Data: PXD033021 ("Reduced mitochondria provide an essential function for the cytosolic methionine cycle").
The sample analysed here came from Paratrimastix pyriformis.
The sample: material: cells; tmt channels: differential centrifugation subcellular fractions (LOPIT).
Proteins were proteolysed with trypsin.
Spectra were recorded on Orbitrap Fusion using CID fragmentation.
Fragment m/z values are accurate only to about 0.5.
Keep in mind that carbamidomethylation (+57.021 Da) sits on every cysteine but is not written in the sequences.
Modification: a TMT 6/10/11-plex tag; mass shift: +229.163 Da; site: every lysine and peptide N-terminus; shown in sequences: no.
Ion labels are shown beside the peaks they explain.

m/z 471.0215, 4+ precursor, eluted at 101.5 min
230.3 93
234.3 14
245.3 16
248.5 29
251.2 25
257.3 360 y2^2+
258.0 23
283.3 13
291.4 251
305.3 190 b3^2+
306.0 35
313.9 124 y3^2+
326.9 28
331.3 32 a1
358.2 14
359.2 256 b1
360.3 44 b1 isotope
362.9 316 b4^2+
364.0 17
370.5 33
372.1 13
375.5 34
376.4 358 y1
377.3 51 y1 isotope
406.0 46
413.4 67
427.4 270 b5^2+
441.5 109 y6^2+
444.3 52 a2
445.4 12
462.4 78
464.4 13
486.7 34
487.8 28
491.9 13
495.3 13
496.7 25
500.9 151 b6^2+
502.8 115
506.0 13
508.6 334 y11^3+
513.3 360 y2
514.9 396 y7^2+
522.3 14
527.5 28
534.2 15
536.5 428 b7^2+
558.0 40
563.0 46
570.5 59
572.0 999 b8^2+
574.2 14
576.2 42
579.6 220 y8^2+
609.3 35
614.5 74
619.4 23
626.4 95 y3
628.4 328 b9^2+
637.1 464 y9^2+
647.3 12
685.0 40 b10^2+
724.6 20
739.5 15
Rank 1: ELHDEFAAILHK
Conf.: 99%
Mods: only the fixed ones
Elemental formula: C81[13C]8H139N19[15N]2O23
Intensity explained: 80%
Cleavages seen: 10 of 11
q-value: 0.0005
Protein's organism: Paratrimastix pyriformis
Neutral mass: 1880.057 Da
Residues the ladder does not order: L2-H3